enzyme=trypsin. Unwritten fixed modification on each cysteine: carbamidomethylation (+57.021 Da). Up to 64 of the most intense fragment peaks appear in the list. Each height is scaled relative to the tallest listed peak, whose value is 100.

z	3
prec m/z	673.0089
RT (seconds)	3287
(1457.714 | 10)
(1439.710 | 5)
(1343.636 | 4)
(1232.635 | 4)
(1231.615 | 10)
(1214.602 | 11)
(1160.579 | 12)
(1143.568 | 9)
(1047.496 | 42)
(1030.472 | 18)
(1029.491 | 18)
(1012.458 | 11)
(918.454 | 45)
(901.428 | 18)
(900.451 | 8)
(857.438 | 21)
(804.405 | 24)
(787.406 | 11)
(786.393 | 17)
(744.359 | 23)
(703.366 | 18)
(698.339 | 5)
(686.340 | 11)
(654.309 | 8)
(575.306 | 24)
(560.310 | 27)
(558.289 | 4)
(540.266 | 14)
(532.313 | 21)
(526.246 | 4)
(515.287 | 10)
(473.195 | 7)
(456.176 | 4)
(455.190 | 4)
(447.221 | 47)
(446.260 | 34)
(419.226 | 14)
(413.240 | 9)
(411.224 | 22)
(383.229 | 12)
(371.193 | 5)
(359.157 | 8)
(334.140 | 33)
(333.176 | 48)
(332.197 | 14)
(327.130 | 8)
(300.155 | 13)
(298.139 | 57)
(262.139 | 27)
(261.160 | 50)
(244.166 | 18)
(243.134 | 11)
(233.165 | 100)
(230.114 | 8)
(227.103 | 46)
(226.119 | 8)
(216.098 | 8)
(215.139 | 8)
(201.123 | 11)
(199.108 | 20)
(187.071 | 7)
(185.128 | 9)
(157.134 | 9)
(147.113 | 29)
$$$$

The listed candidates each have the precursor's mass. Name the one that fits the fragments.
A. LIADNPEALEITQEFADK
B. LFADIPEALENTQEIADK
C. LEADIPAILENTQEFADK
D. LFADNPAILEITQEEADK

Option B, LFADIPEALENTQEIADK.

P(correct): 99%
Peak assignments: 147.11 [y1], 157.13 [internal AL-CO], 185.13 [internal AL], 187.07 [internal AD], 199.11 [internal PE-CO], 215.14 [internal LE-CO], 216.10 [internal NT], 227.10 [internal PE], 230.11 [internal TQ], 233.17 [a2], 243.13 [internal LE], 261.16 [b2], 262.14 [y2], 298.14 [internal PEA], 300.16 [internal ADI], 332.20 [b3], 333.18 [y3], 334.14 [internal FAD], 359.16 [internal TQE], 371.19 [internal QEI], 411.22 [internal IPEA], 419.23 [a4], 446.26 [y4], 447.22 [b4], 473.20 [internal ENTQ], 532.31 [a5], 540.27 [internal PEALE], 560.31 [b5], 575.31 [y5], 654.31 [internal PEALEN], 686.34 [y6-NH3], 703.37 [y6], 786.39 [b7], 804.41 [y7], 857.44 [b8], 900.45 [y8-H2O], 901.43 [y8-NH3], 918.45 [y8], 1029.49 [y9-H2O], 1030.47 [y9-NH3], 1047.50 [y9], 1143.57 [y10-NH3], 1160.58 [y10], 1214.60 [y11-NH3], 1231.62 [y11], 1343.64 [y12-NH3], 1439.71 [y13-H2O], 1457.71 [y13]